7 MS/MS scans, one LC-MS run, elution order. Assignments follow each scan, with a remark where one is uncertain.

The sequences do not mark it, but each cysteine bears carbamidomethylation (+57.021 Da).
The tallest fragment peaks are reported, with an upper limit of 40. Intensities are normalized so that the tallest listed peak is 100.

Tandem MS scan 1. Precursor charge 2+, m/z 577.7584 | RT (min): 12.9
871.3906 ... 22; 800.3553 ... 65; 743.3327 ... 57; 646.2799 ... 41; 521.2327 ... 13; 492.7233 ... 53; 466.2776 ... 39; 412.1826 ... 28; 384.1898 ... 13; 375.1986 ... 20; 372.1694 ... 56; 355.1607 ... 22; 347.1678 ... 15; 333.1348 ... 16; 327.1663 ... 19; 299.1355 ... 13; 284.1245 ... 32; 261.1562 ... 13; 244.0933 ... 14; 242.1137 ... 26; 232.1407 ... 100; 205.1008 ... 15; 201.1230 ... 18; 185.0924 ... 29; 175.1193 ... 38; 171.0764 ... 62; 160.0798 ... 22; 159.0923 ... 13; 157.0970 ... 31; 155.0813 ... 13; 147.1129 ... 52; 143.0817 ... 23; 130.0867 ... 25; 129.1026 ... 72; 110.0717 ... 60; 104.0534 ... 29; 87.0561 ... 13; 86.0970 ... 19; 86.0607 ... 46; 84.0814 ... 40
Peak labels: 129.1026 [y1-H2O], 110.0717 [H immonium], 743.3327 [y6], 372.1694 [y6++], 147.1129 [y1], 646.2799 [y5], 84.0814 [K-NH3 immonium], 104.0534 [M immonium], 412.1826 [b4], 130.0867 [y1-NH3], 244.0933 [b2], 384.1898 [a4], 87.0561 [a1]
Putative IDs:
1. NEPAPHAMCK: 65%
Neutral mass: 1153.502 Da

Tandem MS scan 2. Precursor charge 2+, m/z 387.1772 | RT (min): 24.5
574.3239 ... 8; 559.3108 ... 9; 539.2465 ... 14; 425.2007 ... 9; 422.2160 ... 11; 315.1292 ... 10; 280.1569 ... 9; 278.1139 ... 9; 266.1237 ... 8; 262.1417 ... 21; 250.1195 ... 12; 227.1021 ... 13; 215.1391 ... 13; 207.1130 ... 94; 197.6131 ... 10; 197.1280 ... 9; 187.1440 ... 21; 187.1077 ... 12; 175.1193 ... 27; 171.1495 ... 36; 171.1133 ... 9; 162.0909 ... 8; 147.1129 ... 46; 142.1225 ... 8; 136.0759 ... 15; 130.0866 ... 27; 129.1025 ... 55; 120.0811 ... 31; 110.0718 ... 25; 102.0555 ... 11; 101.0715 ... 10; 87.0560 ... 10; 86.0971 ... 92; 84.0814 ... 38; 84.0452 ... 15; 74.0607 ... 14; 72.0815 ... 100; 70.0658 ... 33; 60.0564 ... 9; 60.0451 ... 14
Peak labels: nothing assigned
Putative IDs: no reliable match
Neutral mass: 772.340 Da

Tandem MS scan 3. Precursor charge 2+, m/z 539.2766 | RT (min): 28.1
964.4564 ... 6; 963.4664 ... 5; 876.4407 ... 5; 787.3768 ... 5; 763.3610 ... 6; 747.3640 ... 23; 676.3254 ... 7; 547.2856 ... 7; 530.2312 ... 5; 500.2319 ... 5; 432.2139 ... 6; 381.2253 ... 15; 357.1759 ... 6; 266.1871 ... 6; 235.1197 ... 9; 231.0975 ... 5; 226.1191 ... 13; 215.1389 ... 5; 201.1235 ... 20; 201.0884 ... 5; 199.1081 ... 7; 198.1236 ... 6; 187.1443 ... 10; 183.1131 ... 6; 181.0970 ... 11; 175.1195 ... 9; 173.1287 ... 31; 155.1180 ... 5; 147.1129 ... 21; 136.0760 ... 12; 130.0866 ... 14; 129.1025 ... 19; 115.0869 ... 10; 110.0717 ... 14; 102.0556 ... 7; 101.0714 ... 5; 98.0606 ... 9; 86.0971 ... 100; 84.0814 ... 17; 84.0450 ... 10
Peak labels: 86.0971 [L/I immonium], 147.1129 [y1], 129.1025 [y1-H2O], 84.0814 [K-NH3 immonium], 130.0866 [y1-NH3], 187.1443 [a2], 84.0450 [E-H2O immonium], 102.0556 [E immonium], 432.2139 [y8++], 964.4564 [y9], 215.1389 [b2]
Putative IDs:
1. ITEASDNLSK: 55%
Neutral mass: 1076.539 Da

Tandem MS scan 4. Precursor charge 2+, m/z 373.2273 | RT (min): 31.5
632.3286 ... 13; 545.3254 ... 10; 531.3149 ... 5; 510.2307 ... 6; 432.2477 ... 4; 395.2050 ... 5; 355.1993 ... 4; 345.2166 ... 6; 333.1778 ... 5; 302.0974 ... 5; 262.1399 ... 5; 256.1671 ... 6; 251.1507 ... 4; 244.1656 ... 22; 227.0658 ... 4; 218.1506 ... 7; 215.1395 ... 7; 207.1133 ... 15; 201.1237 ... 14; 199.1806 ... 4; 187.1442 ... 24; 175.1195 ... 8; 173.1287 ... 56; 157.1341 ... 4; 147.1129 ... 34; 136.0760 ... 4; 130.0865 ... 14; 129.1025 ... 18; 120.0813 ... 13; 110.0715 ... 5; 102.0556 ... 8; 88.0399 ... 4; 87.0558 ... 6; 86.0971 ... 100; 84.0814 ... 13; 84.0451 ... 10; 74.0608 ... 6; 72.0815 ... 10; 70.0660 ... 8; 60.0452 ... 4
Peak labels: 86.0971 [L/I immonium], 173.1287 [a2], 147.1129 [y1], 187.1442 [LT-CO internal], 244.1656 [y2], 129.1025 [y1-H2O], 201.1237 [b2], 130.0865 [y1-NH3], 84.0814 [K-NH3 immonium], 545.3254 [y5], 72.0815 [V immonium], 70.0660 [P immonium], 215.1395 [LT internal], 74.0608 [T immonium], 345.2166 [y3], 60.0452 [a1]
Putative IDs:
1. SLTVTPK: 35%
Neutral mass: 744.440 Da

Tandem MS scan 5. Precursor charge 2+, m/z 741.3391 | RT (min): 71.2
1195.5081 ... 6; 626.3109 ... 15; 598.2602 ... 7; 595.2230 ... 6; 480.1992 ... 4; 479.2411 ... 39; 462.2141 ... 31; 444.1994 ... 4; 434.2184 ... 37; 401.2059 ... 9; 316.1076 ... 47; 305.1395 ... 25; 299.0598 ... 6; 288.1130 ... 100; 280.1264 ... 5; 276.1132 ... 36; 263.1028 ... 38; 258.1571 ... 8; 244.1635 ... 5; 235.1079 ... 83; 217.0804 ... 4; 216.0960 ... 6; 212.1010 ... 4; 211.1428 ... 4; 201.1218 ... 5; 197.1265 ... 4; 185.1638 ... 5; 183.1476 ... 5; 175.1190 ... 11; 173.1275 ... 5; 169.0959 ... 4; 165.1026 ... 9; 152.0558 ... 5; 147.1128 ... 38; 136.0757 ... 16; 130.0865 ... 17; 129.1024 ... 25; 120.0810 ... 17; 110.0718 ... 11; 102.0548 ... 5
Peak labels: nothing assigned
Putative IDs: no peptide assigned
Neutral mass: 1480.664 Da

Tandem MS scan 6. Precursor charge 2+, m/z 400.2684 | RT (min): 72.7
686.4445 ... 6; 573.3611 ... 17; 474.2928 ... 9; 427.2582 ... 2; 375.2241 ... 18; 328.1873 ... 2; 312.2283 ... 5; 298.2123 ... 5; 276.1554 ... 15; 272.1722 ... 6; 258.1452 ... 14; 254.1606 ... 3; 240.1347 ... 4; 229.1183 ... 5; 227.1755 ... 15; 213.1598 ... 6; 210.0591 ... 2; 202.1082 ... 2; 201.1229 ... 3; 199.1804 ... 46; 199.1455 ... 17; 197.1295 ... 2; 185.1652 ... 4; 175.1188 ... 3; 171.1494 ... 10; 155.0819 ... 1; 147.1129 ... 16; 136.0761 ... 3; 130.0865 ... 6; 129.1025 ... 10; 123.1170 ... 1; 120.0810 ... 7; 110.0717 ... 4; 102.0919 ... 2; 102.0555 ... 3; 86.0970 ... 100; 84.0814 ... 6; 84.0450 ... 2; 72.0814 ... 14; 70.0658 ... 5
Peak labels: 86.0970 [L/I immonium], 199.1804 [a2], 375.2241 [y3], 573.3611 [y5], 199.1455 [VV internal], 147.1129 [y1], 276.1554 [y2], 227.1755 [b2], 72.0814 [V immonium], 258.1452 [y2-H2O], 129.1025 [y1-H2O], 171.1494 [VV-CO internal], 474.2928 [y4], 84.0814 [K-NH3 immonium], 130.0865 [y1-NH3], 686.4445 [y6], 213.1598 [LV internal], 298.2123 [VVV internal], 312.2283 [LVV internal], 229.1183 [VE internal], 185.1652 [LV-CO internal], 102.0555 [E immonium], 201.1229 [VE-CO internal], 328.1873 [VVE internal], 84.0450 [E-H2O immonium], 427.2582 [VVVE internal]
Putative IDs:
1. LLVVVEK: 95%
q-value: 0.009
Neutral mass: 798.522 Da

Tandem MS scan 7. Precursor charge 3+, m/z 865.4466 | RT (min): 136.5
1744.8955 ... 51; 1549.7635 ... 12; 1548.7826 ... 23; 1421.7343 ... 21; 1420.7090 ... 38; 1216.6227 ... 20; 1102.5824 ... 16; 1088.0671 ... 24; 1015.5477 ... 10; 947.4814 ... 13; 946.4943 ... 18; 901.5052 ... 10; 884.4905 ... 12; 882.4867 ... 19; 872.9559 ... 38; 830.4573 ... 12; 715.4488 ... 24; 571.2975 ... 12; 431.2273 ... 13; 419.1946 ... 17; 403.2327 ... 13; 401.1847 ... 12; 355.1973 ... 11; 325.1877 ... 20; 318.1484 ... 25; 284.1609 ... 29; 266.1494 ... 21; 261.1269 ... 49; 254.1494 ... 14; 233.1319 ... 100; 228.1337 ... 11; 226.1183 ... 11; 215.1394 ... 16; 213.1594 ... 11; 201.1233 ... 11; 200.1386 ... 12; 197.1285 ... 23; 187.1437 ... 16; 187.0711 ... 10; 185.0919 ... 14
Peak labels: nothing assigned
Putative IDs: not identified
Neutral mass: 2593.318 Da

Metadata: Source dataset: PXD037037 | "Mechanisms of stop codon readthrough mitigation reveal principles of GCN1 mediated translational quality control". Organisms in this study: Caenorhabditis elegans and Homo sapiens. Digestion protease: trypsin. Setup: Q Exactive HF, HCD.